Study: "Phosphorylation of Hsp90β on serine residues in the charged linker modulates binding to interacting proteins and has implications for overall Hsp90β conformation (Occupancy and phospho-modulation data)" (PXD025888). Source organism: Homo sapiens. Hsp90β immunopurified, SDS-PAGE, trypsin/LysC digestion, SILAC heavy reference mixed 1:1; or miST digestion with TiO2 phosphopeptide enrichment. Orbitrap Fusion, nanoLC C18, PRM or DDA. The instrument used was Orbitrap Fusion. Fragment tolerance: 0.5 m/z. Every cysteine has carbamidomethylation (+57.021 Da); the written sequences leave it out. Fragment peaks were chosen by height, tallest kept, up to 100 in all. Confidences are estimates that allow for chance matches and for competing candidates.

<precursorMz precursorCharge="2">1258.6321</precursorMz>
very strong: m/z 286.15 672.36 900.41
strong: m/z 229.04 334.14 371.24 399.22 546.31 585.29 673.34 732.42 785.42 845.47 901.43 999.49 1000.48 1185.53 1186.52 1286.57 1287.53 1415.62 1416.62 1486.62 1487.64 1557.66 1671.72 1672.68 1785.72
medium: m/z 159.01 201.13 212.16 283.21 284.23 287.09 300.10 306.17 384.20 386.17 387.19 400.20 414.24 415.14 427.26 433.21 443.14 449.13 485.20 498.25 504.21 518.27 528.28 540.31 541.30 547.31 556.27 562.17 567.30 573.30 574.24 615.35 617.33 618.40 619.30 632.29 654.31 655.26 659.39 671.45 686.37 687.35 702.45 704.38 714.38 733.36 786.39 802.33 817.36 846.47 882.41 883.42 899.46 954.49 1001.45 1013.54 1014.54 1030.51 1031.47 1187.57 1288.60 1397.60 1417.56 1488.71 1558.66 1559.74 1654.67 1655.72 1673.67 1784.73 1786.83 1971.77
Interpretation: DLGIFWLNAAETWVDISSNTAGK[Label:13C(6)15N(2)] - high
Modifications: a heavy SILAC label on K23
Calculated monoisotopic mass: 2515.2475 Da
Intensity explained: 71%
From protein: Neutral alpha-glucosidase AB (GANAB, Q14697)
Species: Homo sapiens
Precursor neutral mass: 2515.250 Da
Residues the ladder does not order: D1-L2, G22-K23
Peak labels:
159.01,Imm-W
201.13,a2
212.16,y2
229.04,b2
283.21,y3
286.15,b3
371.24,a4
384.20,y4
399.22,b4
400.20,b4+i
498.25,y5
518.27,a5
528.28,b5-18
546.31,b5
547.31,b5+i
567.30,y6-18
585.29,y6
654.31,y7-18
672.36,y7
673.34,y7+i
704.38,a6
714.38,b6-18
732.42,b6
733.36,b6+i
785.42,y8
786.39,y8+i
817.36,a7
845.47,b7
882.41,y9-18
883.42,y9-17
900.41,y9
901.43,y9+i
999.49,y10
1000.48,y10+i
1013.54,b9-17
1030.51,b9
1031.47,b9+i
1185.53,y11
1186.52,y11+i
1286.57,y12
1287.53,y12+i
1397.60,y13-18
1415.62,y13
1416.62,y13+i
1486.62,y14
1487.64,y14+i
1557.66,y15
1558.66,y15+i
1671.72,y16
1672.68,y16+i
1784.73,y17
1785.72,y17+i